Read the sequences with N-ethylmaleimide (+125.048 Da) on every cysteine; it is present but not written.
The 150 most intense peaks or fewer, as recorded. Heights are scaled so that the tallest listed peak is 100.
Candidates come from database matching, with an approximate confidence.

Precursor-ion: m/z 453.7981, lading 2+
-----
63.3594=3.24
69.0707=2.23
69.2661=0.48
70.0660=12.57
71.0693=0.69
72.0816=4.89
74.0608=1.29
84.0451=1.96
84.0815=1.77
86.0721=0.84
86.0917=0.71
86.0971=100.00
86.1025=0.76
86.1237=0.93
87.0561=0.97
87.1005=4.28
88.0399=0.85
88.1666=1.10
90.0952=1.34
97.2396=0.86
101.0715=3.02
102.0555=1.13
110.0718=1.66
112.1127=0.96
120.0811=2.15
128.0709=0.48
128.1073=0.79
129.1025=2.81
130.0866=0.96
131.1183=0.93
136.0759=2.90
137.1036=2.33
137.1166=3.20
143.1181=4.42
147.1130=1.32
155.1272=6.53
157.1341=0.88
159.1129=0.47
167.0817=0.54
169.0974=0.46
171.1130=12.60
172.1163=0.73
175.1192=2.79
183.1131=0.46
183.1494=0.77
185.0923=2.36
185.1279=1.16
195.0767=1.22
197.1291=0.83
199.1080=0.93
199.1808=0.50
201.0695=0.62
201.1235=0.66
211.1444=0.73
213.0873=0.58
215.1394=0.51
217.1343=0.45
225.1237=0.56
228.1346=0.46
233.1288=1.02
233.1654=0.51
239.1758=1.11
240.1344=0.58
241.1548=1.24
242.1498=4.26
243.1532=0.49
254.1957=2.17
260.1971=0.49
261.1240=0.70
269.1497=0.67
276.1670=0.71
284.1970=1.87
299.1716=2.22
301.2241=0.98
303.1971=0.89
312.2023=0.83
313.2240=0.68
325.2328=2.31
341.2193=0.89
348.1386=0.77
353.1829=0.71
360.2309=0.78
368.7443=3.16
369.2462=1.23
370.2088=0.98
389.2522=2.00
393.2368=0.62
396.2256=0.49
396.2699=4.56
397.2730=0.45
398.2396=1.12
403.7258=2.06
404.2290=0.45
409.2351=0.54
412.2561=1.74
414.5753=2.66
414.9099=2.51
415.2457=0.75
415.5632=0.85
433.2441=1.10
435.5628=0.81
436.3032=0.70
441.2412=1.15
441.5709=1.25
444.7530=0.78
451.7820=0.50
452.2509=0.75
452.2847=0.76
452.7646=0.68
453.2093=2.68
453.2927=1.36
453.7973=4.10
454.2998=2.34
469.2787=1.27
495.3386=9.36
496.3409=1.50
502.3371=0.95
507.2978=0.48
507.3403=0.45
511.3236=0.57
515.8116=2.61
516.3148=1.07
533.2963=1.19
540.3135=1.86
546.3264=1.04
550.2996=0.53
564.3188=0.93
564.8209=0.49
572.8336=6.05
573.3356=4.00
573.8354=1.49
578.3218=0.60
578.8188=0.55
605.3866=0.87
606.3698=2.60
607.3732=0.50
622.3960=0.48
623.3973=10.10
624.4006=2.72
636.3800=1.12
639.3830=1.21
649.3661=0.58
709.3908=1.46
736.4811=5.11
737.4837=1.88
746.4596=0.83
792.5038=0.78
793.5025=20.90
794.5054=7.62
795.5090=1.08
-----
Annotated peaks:
- 72.0816: imm V
- 84.0451: imm Q-NH3
- 86.0971: imm L/I
- 101.0715: imm Q
- 137.1166: y1-H2O
- 143.1181: a2
- 155.1272: y1
- 171.1130: b2
- 172.1163: b2 iso1
- 228.1346: QV internal
- 242.1498: LQ internal
- 243.1532: LQ internal iso1
- 254.1957: y2
- 284.1970: b3
- 299.1716: GLQ internal
- 312.2023: y6²⁺
- 325.2328: y3
- 341.2193: LQV internal
- 360.2309: y7-NH3²⁺
- 368.7443: y7²⁺
- 369.2462: y7²⁺ iso1
- 370.2088: QVAA internal
- 396.2699: y4
- 397.2730: y4 iso1
- 398.2396: GLQV internal
- 412.2561: b4
- 453.7973: parent²⁺
- 454.2998: parent²⁺ iso1
- 495.3386: y5
- 496.3409: y5 iso1
- 511.3236: b5
- 606.3698: y6-NH3
- 607.3732: y6-NH3 iso1
- 623.3973: y6
- 624.4006: y6 iso1
- 736.4811: y7
- 737.4837: y7 iso1
- 793.5025: y8
- 794.5054: y8 iso1
- 795.5090: y8 iso2
Candidate: IGLQVAAVK[Label:13C(6)15N(2)], 0.99
Formula: C35[13C]6H75N9[15N]2O11
Theoretical neutral mass: 905.5790 Da
Precursor error: +3.0 ppm
Explained intensity: 63%
Cleavages seen: 8 of 8
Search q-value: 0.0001
Protein: Heat shock protein 60A (Hsp60A, O02649)
Species: Drosophila melanogaster
Order not shown by the fragments: none

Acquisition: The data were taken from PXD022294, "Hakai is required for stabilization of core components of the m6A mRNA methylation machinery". Taxonomy: Drosophila melanogaster. Experimental condition: strain: S2R+; material: cells; silac mix: Hakai knockdown (heavy) vs lacZ control knockdown (light), forward. The enzyme used for digestion was trypsin. The peptide ions were fragmented by HCD; the mass spectrometer was Q Exactive Plus.